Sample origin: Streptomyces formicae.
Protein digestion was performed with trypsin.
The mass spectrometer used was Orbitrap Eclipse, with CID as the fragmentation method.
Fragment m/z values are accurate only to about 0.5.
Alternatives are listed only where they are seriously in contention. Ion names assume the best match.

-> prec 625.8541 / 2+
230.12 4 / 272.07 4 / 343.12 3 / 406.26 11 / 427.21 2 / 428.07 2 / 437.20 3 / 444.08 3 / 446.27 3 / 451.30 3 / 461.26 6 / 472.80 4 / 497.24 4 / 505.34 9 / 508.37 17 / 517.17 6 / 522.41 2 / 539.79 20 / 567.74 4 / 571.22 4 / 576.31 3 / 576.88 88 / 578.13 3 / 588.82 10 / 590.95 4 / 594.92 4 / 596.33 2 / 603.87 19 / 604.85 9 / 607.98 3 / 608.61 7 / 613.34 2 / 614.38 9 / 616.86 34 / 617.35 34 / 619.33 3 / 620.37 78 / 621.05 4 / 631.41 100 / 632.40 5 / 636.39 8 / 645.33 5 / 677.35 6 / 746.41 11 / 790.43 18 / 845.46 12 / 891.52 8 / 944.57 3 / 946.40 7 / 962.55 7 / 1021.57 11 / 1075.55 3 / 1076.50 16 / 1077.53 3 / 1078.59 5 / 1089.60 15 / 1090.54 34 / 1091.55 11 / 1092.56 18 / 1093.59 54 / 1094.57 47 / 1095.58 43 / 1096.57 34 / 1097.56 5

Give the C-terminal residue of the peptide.
R (arginine).

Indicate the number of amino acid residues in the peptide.
Peptide length = 9 residues.

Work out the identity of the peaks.
461.26 y4
631.41 y6 +GI
746.41 y7 +D
845.46 y8 +V
406.26 b1 +[+304.2071]-T
505.34 b2 +V
620.37 b3 +D
677.35 b4 +G
790.43 b5 +I
891.52 b6 +T
962.55 b7 +A
1076.50 b8 +N
272.07 y2-17
343.12 y3-17
613.34 y6-18
614.38 y6-17
944.57 b7-18
616.86 p-18^2
632.40 y6 13C
1077.53 b8 13C

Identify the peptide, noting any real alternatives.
{"[+304.2071]-TVDGITANR": 0.99}

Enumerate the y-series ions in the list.
y4, y6, y7 and y8.

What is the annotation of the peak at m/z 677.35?
Ion: b4. m/z: 677.35. Corresponds to the first 4 residues (TVDG), charge 1+.

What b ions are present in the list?
b1, b2, b3, b4, b5, b6, b7 and b8.